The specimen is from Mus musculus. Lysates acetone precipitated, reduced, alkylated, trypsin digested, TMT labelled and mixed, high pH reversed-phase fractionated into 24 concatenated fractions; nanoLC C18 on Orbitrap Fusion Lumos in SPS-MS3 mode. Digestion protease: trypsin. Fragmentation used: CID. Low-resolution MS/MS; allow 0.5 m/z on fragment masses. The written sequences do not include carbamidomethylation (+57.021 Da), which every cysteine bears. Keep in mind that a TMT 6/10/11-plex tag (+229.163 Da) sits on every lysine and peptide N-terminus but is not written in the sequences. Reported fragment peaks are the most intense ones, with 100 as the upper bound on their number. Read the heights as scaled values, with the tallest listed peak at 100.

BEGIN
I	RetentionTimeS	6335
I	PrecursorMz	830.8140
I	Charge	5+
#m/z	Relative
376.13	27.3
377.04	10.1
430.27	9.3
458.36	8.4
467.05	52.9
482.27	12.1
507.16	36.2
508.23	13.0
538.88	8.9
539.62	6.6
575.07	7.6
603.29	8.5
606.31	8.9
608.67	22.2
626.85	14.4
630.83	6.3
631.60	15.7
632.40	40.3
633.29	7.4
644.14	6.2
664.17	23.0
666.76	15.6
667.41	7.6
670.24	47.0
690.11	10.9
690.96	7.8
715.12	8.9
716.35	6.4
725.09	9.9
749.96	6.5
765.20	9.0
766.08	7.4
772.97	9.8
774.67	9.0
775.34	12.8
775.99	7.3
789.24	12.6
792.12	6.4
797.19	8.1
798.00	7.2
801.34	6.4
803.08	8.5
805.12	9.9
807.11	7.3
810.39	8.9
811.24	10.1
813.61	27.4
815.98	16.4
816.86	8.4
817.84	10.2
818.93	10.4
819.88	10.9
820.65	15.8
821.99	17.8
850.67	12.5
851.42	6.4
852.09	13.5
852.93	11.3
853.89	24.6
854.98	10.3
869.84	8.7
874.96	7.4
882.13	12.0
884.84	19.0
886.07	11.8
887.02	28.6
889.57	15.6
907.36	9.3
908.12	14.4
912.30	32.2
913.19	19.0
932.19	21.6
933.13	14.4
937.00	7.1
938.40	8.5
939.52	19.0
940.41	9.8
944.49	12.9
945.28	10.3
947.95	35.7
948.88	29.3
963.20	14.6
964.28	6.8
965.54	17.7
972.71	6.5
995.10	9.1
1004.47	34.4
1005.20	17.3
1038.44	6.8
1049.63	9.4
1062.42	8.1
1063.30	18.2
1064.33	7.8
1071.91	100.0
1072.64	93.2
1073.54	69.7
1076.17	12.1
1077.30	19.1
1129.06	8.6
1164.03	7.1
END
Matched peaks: 376.13: y1 +K | 507.16: y2 +M | 606.31: y3 +V | 1071.91: y17^2 | 1164.03: y19^2 +AL | 430.27: b2 +SL | 912.30: b14^2 | 947.95: b15^2 +A | 1004.47: b16^2 +L | 508.23: y2 13C
Proposed sequence: SLPYNQPGTCYTLVALPTEDPTAVACTFSCVMK, probability 99%
Molecular formula: C177[13C]8H291N41[15N]2O56S4 | Calculated mass: 4149.0337 Da | Share of listed intensity explained: 19% | Bond coverage: 7 of 32 | Source protein: Coatomer subunit gamma-1 (Copg1, Q9QZE5) | Position in protein: 697-729 | Organism: Mus musculus | Residues the ladder does not order: S1-L2, P3-V14, P17-C30